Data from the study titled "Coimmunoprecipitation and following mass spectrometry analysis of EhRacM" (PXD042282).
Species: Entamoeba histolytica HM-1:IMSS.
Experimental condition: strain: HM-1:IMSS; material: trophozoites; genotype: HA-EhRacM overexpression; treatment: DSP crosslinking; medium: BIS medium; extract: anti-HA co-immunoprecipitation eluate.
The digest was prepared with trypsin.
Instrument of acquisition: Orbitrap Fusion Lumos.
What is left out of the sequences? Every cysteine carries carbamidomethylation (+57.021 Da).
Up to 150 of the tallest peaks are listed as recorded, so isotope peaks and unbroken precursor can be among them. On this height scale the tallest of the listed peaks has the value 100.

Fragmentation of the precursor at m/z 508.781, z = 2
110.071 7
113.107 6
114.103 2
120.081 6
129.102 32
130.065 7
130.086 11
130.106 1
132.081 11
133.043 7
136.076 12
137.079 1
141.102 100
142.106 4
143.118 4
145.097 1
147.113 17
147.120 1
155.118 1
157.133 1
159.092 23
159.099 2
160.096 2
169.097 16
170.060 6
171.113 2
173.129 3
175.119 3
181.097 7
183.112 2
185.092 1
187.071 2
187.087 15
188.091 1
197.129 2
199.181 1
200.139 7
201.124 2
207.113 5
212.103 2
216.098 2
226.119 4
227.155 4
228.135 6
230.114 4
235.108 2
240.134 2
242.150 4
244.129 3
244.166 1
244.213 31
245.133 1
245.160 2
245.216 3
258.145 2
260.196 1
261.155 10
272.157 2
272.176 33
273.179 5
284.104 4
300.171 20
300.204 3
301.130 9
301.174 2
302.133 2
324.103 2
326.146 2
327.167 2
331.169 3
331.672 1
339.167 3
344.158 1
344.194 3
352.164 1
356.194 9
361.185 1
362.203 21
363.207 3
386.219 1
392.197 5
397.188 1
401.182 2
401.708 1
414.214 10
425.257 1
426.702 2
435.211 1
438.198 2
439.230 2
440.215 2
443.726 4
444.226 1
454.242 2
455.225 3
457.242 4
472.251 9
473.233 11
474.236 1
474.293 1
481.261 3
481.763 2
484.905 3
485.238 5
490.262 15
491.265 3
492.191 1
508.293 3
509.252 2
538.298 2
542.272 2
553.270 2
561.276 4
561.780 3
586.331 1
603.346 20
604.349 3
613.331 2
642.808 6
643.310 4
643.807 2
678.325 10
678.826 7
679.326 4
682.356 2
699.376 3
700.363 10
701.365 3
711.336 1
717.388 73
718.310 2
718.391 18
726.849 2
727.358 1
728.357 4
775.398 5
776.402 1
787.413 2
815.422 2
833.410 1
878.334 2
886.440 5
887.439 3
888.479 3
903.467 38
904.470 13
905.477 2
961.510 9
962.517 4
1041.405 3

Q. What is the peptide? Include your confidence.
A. IWNIQTNK
Match confidence: 0.99
Other candidates: none

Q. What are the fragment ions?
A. y1-18 129.102, y1-17 130.086, y1-18+i 130.106, y1 147.113, imm. W 159.092, imm. W+i 160.096, int. NI-28 200.139, int. QT-18 212.103, int. TN 216.098, int. NI 228.135, int. QT 230.114, int. IQ 242.150, y2-17 244.129, y2-17+i 245.133, y2 261.155, a2 272.176, a2+i 273.179, b2 300.171, int. WN 301.130, b2+i 301.174, int. WN+i 302.133, int. QTN-18 326.146, int. QTN 344.158, y3-18 344.194, int. NIQ 356.194, y3 362.203, y3+i 363.207, a3 386.219, b3-17 397.188, b3 414.214, y7-17(2+) 443.726, y7-17(2+)+i 444.226, int. NIQT 457.242, y4-18 472.251, y4-17 473.233, y4-17+i 474.236, y4 490.262, y4+i 491.265, int. WNIQ 542.272, y5 603.346, y5+i 604.349, y6-18 699.376, y6-17 700.363, y6-17+i 701.365, y6 717.388, y6+i 718.391, y7-17 886.440, y7-17+i 887.439, y7 903.467, y7+i 904.470, y7+2i 905.477